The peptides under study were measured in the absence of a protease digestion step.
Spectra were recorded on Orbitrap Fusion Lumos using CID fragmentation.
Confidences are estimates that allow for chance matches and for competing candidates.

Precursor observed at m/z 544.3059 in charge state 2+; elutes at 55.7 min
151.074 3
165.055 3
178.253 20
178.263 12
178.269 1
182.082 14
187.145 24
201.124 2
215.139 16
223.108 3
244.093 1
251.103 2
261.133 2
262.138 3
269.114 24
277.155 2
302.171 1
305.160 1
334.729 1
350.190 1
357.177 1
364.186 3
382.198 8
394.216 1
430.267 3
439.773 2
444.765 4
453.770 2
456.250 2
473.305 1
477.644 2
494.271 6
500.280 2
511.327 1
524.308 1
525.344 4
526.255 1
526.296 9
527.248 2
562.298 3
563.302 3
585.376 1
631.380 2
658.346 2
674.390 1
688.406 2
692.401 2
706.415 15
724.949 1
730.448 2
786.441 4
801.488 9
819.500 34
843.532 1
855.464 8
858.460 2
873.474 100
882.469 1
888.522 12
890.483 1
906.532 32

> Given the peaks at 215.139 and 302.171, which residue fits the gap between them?
Observed difference: 87.032. Matching residue: serine (S). Residue mass: 87.032.

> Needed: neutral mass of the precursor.
It comes to 1086.597 Da, via (m/z − 1.00728) × 2.

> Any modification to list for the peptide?
No modifications to list.

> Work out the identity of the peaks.
182.08 y1 +Y; 269.11 y2 +S; 382.20 y3 +L; 658.35 y5 +IY; 786.44 y6 +K; 873.47 y7 +S; 215.14 b2 +TL; 302.17 b3 +S; 430.27 b4 +K; 706.42 b6 +IY; 819.50 b7 +L; 906.53 b8 +S; 453.77 b8++; 251.10 y2-H2O; 364.19 y3-H2O; 527.25 y4-H2O; 855.46 y7-H2O; 525.34 b5-H2O; 688.41 b6-H2O; 801.49 b7-H2O; 888.52 b8-H2O; 444.77 b8-H2O++; 187.15 a2; 201.12 int. LS; 277.16 int. IY

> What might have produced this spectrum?
TLSKIYLSY, probability 99%

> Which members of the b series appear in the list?
b2, b3, b4, b6, b7 and b8.

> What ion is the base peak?
It is y7 at m/z 873.474: the last 7 residues (SKIYLSY), charge 1+.